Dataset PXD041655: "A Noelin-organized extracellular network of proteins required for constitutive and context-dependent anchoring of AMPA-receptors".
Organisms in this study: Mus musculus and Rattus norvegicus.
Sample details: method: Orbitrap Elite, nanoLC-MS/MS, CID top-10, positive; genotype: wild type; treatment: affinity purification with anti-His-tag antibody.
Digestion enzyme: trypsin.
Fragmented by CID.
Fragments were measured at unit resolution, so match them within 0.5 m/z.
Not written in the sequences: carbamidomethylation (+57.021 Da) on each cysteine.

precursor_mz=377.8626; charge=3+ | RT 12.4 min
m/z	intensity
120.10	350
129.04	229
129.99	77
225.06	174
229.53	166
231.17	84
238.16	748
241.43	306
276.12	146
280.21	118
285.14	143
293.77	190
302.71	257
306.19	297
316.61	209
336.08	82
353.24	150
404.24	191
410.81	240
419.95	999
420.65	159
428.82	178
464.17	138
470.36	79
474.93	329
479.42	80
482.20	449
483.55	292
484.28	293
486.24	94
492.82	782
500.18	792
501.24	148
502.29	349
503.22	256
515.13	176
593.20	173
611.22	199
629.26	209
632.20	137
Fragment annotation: 500.18 -> y4; 629.26 -> y5 +E; 428.82 -> y7 2+ +QV; 492.82 -> y8 2+ +K; 276.12 -> b2 +FK; 404.24 -> b3 +Q; 632.20 -> b5 +VE; 316.61 -> b5 2+; 129.04 -> y1-H2O; 353.24 -> y3-H2O; 120.10 -> Imm-F; 501.24 -> y4 iso1
Rank 1: FKQVEESHK
Confidence in the match: 99%
Mods: none
Elemental formula: C50H78N14O16
Error: -5.3 ppm
Intensity explained: 34%
Cleavages seen: 5 of 8
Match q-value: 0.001
From protein: Noelin (Olfm1, O88998)
Precursor neutral mass: 1130.566 Da
Residues the ladder does not order: E6-K9